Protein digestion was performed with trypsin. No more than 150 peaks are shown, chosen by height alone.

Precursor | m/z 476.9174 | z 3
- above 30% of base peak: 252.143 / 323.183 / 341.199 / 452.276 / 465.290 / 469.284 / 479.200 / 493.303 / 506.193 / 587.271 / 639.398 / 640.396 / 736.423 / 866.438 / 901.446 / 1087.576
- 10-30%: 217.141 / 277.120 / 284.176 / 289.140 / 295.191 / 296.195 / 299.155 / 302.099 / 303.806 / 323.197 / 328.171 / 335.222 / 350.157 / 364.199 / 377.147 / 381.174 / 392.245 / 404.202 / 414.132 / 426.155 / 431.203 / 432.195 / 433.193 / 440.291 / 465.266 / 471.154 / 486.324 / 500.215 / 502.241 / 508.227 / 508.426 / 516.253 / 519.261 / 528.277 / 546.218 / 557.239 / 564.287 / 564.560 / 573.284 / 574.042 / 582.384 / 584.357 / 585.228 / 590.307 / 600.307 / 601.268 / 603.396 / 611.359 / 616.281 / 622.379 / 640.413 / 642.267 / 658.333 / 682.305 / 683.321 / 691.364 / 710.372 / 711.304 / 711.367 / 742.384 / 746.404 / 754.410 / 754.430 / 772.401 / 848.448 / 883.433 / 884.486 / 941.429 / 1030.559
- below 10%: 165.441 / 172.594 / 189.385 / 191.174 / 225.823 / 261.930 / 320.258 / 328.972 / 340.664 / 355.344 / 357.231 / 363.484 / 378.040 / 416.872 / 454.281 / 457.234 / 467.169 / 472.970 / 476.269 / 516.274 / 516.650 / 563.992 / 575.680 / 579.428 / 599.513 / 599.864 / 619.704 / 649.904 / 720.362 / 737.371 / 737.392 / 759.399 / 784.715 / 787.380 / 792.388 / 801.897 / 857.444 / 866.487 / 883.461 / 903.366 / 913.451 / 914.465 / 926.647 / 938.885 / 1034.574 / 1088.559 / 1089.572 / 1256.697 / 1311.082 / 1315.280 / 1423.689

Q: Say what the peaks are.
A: y2 = 284.176; y3 = 341.199; y4 = 469.284; y5 = 582.384; y6 = 639.398; y7 = 754.430; y8 = 883.461; y9 = 1030.559; y10 = 1087.576; b10 = 1088.559; b11(2+) = 573.284; y4-17 = 452.276; y6-17 = 622.379; y7-18 = 736.423; y7-17 = 737.392; y8-17 = 866.438; b5-18 = 528.277; b11-18(2+) = 564.287; a2 = 217.141; y6 isotope = 640.396; b10 isotope = 1089.572

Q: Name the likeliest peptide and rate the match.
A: {"MIPGFEDGIKGHK": "very strong, 99%"}

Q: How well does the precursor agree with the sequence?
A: By calculation the m/z is 476.9150, which means an error of +5.1 ppm.

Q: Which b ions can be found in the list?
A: b10 and b11.

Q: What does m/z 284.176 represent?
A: The ion y2 accounts for m/z 284.176: the last 2 residues (HK), charge 1+.

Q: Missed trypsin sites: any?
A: 1 in total, after K10.